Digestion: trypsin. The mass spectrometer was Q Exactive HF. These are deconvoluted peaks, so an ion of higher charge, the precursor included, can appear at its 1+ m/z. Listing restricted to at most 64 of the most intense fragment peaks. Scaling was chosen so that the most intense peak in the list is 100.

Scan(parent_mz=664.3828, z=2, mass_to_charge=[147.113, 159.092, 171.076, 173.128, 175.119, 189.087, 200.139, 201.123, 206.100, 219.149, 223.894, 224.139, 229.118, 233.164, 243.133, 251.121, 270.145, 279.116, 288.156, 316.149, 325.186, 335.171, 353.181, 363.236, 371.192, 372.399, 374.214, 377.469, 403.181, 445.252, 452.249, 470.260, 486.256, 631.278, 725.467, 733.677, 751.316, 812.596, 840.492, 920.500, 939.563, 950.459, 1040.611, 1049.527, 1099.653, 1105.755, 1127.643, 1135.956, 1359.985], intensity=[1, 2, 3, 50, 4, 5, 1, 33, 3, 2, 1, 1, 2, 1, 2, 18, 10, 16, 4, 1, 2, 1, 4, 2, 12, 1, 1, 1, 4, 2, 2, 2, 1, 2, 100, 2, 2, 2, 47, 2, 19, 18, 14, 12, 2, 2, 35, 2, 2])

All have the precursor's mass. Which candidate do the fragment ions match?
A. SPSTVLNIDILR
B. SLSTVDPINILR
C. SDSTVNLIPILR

Pick B, SLSTVDPINILR. Count the b and y ions that match: 1 for A, 9 for B and 1 for C.

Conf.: very high
Explained peaks: 175.119 -> y1 +R | 725.467 -> y6 | 363.236 -> y6²⁺ | 840.492 -> y7 +D | 939.563 -> y8 +V | 1040.611 -> y9 +T | 1127.643 -> y10 +S | 201.123 -> b2 +SL | 288.156 -> b3 +S | 270.145 -> b3-H2O | 371.192 -> b4-H2O | 470.260 -> b5-H2O | 173.128 -> a2 | 171.076 -> internal ST-H2O | 189.087 -> internal ST | 316.149 -> internal TVD | 325.186 -> internal PIN | 403.181 -> internal STVD